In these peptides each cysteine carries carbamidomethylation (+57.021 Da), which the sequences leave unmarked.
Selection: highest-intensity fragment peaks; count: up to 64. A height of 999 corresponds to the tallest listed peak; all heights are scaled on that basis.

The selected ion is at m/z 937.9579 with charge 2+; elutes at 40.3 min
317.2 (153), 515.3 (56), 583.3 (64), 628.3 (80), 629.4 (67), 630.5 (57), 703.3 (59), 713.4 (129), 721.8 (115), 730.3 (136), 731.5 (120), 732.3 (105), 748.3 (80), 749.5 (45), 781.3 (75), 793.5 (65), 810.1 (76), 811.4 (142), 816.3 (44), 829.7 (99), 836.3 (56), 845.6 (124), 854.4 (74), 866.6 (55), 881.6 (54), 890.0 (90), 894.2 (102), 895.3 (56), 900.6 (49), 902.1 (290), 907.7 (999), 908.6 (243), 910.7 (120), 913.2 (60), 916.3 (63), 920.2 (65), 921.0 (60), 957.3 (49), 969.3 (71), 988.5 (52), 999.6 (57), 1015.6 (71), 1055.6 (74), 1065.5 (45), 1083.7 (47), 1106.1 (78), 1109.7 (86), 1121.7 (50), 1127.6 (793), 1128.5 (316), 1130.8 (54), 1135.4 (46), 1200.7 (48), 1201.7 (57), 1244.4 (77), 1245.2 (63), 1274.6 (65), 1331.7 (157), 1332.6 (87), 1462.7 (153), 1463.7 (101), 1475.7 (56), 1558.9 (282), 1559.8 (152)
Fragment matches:
- y3, 317.2
- b7-H2O, 583.3
- b8-H2O, 730.3
- b8, 748.3
- b8 13C, 749.5
- y17 2+, 810.1
- y18 2+, 845.6
- b11, 1015.6
- y12-H2O, 1109.7
- y12, 1127.6
- y12 13C, 1128.5
- b13, 1200.7
- y13, 1274.6
- y14, 1331.7
- y14 13C, 1332.6
- y15, 1462.7
- y15 13C, 1463.7
- b17, 1558.9
- b17 13C, 1559.8
Match: GQAGVMGFP[Oxidation]GPKGTAGEP[Oxidation]GK (0.75)
Observed mass: 1873.901 Da

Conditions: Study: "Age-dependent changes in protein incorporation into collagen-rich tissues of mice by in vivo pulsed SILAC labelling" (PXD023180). The sample was sourced from Mus musculus. Conditions of this sample: treatment: pulsed SILAC heavy lysine diet. Peptides were produced with trypsin as the protease. Precursors were fragmented using CID. MS2 resolution: low (0.5 m/z tolerance).